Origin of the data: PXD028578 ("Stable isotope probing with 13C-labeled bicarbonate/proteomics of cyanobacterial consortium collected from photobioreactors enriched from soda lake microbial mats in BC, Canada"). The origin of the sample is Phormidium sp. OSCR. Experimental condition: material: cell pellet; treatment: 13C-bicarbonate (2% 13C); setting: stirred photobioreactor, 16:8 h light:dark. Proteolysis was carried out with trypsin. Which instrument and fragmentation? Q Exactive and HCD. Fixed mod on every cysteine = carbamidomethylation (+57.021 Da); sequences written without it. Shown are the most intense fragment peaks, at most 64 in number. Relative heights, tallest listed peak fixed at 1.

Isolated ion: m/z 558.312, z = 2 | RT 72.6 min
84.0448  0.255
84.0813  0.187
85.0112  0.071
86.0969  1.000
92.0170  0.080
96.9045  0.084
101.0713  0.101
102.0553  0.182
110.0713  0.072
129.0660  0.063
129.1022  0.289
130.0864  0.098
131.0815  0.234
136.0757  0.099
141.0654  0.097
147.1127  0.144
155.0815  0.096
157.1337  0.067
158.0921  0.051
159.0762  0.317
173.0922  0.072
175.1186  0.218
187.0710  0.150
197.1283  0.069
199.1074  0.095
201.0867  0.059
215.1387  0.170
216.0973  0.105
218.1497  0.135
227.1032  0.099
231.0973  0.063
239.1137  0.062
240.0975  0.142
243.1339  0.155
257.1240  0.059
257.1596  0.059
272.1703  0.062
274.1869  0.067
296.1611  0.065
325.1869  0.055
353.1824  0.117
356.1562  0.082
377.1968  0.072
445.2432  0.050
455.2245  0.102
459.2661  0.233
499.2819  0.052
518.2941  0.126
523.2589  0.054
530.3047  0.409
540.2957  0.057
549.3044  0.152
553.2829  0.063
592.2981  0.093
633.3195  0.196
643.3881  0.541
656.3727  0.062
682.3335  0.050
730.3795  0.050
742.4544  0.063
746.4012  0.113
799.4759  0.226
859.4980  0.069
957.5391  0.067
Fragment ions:
* 175.1186 = y1
* 274.1869 = y2
* 459.2661 = y5
* 530.3047 = y6
* 643.3881 = y7
* 742.4544 = y8
* 799.4759 = y9
* 957.5391 = y11
* 159.0762 = b2
* 216.0973 = b3
* 158.0921 = y1-NH3
* 257.1596 = y2-NH3
* 141.0654 = b2-H2O
* 356.1562 = b5-H2O
* 455.2245 = b6-H2O
* 131.0815 = a2
* 549.3044 = parent-H2O²⁺
* 101.0713 = internal-AG-CO
* 129.0660 = internal-AG
* 257.1240 = internal-AGGA
* 86.0969 = L/I immonium
What it could be:
#1 SAGTGVIAGGAVR 99%
Modified residues: none; Chemical formula: C46H82N16O16; Calculated monoisotopic mass: 1114.6095 Da; Cleavages seen: 9 of 12; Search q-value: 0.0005